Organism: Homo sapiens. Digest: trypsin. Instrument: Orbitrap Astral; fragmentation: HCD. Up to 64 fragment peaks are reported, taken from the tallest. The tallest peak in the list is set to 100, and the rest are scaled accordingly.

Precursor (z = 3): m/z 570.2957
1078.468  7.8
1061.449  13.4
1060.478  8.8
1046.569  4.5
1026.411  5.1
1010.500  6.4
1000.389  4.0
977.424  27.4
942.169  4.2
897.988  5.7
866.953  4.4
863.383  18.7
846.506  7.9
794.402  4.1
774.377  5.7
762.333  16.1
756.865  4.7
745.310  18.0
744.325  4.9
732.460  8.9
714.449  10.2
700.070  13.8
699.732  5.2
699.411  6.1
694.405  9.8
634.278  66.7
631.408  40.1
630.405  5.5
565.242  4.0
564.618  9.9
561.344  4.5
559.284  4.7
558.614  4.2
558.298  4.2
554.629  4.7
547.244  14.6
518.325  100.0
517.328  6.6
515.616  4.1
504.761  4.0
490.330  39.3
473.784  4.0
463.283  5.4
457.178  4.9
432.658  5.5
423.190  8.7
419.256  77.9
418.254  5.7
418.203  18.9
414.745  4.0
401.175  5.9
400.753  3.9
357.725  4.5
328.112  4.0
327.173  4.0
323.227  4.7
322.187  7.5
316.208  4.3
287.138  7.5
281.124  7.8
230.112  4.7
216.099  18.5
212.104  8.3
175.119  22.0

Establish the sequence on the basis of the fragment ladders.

Neutral mass 1707.865 Da (precursor m/z 570.2957, 3+).

y ions, from the C-terminus, starting at water plus a proton (19.018):
y1 175.119: +156.101 = R
y3 418.203: +243.084 = tentatively D + Q, or E + N, or G + W, order unknown
y4 547.244: +129.041 = E
y5 634.278: +87.034 = S
y6 762.333: +128.055 = Q
y7 863.383: +101.050 = T
y8 977.424: +114.041 = N
y9 1078.468: +101.044 = T
Gap from the last y ion to MH+: 630.40 = an open gap

Beginning at a proton (1.007), read the b ions from the N-terminus:
b1 419.256: +418.249 = N with the terminal +304.21
b2 518.325: +99.069 = V
b3 631.408: +113.083 = L/I
b4 732.460: +101.052 = T
b5 846.506: +114.046 = N

So far the sequence reads (+304.21)-NVLTNTQSE<243.084>R, with masses in place of the unread parts. Leu and Ile weigh the same, so both are written L.

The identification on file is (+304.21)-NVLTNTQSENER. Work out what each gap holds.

243.084 = NE (calculated 243.086)
Total: 1707.871 Da calculated, 1707.865 Da from the precursor.

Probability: 99%
Fragment assignments:
518.325,b2
419.256,b1
634.278,y5
631.408,b3
490.330,a2
977.424,y8
175.119,y1
418.203,y3
863.383,y7
216.099,internal TN
745.310,y6-NH3
762.333,y6
547.244,y4
1061.449,y9-NH3
714.449,b4-H2O
564.618,p-NH3(3+)
732.460,b4
423.190,y7-H2O(2+)
212.104,internal TQ-H2O
846.506,b5
1078.468,y9
287.138,y2-NH3
401.175,y3-NH3
744.325,y6-H2O
230.112,internal TQ